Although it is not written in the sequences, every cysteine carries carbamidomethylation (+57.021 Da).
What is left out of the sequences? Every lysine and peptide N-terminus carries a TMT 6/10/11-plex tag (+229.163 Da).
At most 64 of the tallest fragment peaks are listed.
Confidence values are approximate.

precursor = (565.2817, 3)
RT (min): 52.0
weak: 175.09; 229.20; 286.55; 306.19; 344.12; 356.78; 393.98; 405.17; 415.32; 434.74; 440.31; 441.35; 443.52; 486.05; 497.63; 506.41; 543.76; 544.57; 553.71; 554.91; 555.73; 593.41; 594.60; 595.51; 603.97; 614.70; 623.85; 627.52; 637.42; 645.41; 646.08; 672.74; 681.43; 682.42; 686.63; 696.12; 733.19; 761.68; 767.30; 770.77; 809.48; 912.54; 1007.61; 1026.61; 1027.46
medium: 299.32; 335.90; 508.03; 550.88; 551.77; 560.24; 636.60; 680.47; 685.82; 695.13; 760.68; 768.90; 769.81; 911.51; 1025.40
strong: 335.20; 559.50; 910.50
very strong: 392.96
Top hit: ARPDDTESSTVMR (prob. 0.99)
Calculated monoisotopic mass: 1692.8304 Da
Precursor mass error: -4.2 ppm
Intensity explained: 63%
Backbone bonds with an ion: 9 of 12
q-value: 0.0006
Source protein: Dynein axonemal heavy chain 8 (DNAH8, A0A671YVZ2)
Organism: Sparus aurata
Observed mass: 1692.823 Da
Residues whose order the peaks leave open: A1-D4
Identified fragments: 175.09 is y1; 306.19 is y2; 506.41 is y4; 593.41 is y5; 680.47 is y6; 809.48 is y7; 910.50 is y8; 1025.40 is y9; 335.20 is b4++; 392.96 is b5++; 443.52 is b6++; 508.03 is b7++; 645.41 is b10++; 695.13 is b11++; 760.68 is b12++; 440.31 is b2-NH3; 636.60 is b10-H2O++; 685.82 is b11-H2O++; 559.50 is prec-H2O+++; 441.35 is b2-NH3 isotope; 681.43 is y6 isotope; 911.51 is y8 isotope

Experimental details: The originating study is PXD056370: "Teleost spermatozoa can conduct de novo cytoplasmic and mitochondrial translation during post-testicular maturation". The sample derives from Sparus aurata. Enzymatic digestion was performed using trypsin. The technique used to fragment the peptides was CID. Fragment m/z values are accurate only to about 0.5.